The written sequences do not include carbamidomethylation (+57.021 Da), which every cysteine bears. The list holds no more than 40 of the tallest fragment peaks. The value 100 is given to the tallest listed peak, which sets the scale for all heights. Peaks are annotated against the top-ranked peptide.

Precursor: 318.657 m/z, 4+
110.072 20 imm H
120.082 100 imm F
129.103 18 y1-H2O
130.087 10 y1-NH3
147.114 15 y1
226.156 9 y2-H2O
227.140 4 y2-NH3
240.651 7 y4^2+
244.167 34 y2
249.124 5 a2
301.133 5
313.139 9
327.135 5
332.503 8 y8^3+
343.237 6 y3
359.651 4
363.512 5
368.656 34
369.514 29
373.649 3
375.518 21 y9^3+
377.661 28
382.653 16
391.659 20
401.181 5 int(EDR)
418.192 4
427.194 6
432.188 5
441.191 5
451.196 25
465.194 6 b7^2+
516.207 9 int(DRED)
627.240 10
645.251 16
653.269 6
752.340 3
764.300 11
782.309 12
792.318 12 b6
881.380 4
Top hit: FEDREDHVPK
Reliability: 99%
Calculated mass: 1270.5942 Da; Intensity explained: 52%; Backbone bonds with an ion: 6 of 9; Organism: Homo sapiens

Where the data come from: The material is from Homo sapiens. Proteins were proteolysed with trypsin. Fragmentation was carried out by HCD.